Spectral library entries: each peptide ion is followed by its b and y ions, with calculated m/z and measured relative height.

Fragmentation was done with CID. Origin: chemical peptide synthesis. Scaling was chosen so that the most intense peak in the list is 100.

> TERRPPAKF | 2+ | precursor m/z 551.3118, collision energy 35
166.086	1 y1
231.098	1 b2
272.154	1 b4++
280.166	1 y5++
294.181	3 y2
365.218	1 y3
369.206	1 b6++
387.199	1 b3
404.725	3 b7++
436.267	71 y7++
468.772	100 b8++
543.300	37 b4
559.324	10 y5
715.425	3 y6
737.405	1 b6
808.442	1 b7
936.537	1 b8

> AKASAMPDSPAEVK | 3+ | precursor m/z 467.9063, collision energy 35
136.092	1 b3++
147.113	1 y1
188.116	1 y3++
200.139	1 b2
215.126	1 b5++
223.634	1 y4++
246.181	3 y2
272.160	5 y5++
280.647	9 b6++
315.676	3 y6++
329.173	3 b7++
358.208	1 b4
373.190	1 y7++
375.224	1 y3
386.687	4 b8++
421.716	100 y8++
429.246	6 b5
430.203	9 b9++
446.261	6 y4
478.729	1 b10++
487.237	3 y9++
522.755	1 y10++
543.314	8 y5
560.286	51 b6
566.271	1 y11++
578.769	3 b12++
601.790	5 y12++
628.303	4 b13++
630.346	7 y6
657.339	1 b7
745.373	4 y7
772.366	2 b8
842.425	10 y8
859.398	1 b9
1027.488	1 b11

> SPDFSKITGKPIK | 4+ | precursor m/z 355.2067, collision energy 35
147.113	3 y1
179.128	4 y3++
181.460	1 y5+++
185.092	2 b2
215.143	1 y6+++
243.176	1 y4++
252.837	2 y7+++
260.197	1 y2
271.687	1 y5++
295.536	1 y8+++
300.119	3 b3
322.211	3 y6++
324.546	1 y9+++
331.661	1 b6++
357.250	1 y3
373.569	13 y10+++
378.753	3 y7++
388.203	1 b7++
411.912	25 y11+++
424.571	3 b12+++
438.727	17 b8++
442.800	1 y8++
444.262	100 y12+++
447.187	2 b4
467.237	2 b9++
485.345	1 y4
486.316	3 y9++
531.285	1 b10++
534.219	1 b5
542.366	1 y5
559.850	3 y10++
579.811	1 b11++
617.364	2 y11++
636.353	1 b12++
643.414	1 y6
662.314	1 b6
756.498	1 y7
775.398	1 b7
876.446	1 b8

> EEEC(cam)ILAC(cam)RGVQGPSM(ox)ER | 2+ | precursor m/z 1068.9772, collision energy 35
304.162	1 y2
388.135	2 b3
488.729	2 y9++
548.166	6 b4
566.780	2 y10++
581.255	2 b9++
635.282	6 y5
646.795	4 y11++
659.300	3 b11++
661.250	5 b5
682.314	5 y12++
692.303	18 y6
723.329	5 b12++
738.856	9 y13++
751.840	3 b13++
774.334	6 b6
795.398	12 y14++
800.366	2 b14++
820.362	19 y7
843.882	95 b15++
845.371	10 b7
919.430	9 y8
939.935	100 y16++
976.452	37 y9
1004.456	78 y17++
1005.402	81 b8
1132.553	2 y10
1161.503	23 b9
1218.524	5 b10
1292.583	3 y11
1317.593	16 b11
1363.620	1 y12
1445.651	27 b12
1502.673	10 b13
1589.789	1 y14
1599.725	2 b14
1686.757	6 b15
1962.835	12 b17

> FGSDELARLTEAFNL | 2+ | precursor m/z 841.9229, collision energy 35
246.145	6 y2
292.129	1 b3
393.213	12 y3
407.156	3 b4
464.250	14 y4
482.267	2 y8++
495.256	2 b9++
517.785	5 y9++
536.199	5 b5
545.780	4 b10++
574.327	1 y10++
593.293	17 y5
610.301	9 b11++
638.848	4 y11++
645.820	39 b12++
649.283	8 b6
694.341	23 y6
696.362	12 y12++
719.354	66 b13++
720.320	17 b7
739.878	8 y13++
768.389	13 y14++
776.376	100 b14++
807.425	9 y7
876.421	17 b8
963.526	12 y8
989.505	33 b9
1034.563	12 y9
1090.553	58 b10
1147.647	8 y10
1219.595	70 b11
1276.690	5 y11
1290.632	66 b12
1391.717	1 y12
1437.701	54 b13
1478.749	1 y13
1535.770	1 y14
1551.744	1 b14

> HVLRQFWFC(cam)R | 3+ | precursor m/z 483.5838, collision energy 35
168.078	1 y2++
175.119	3 y1
237.135	11 b2
241.613	1 y3++
253.664	3 b4++
317.693	1 b5++
334.652	1 y4++
335.150	2 y2
350.219	1 b3
391.227	3 b6++
408.187	1 y5++
472.216	2 y6++
482.218	1 y3
506.320	1 b4
550.266	4 y7++
557.801	4 b8++
606.808	100 y8++
634.378	1 b5
637.816	2 b9++
656.343	64 y9++
668.297	7 y4
781.447	2 b6
815.366	1 y5
943.424	2 y6
967.526	1 b7
1114.594	1 b8

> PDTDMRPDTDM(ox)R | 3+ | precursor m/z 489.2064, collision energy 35
213.087	11 b2
314.135	2 b3
322.154	68 y2
327.132	1 y5++
358.655	8 b6++
375.658	5 y6++
407.182	2 b7++
429.162	48 b4
437.181	3 y3
515.219	7 b9++
519.229	100 y8++
538.229	12 y4
560.202	8 b5
572.732	78 b10++
576.742	10 y9++
627.266	41 y10++
646.250	3 b11++
684.780	18 y11++
716.303	21 b6
750.309	6 y6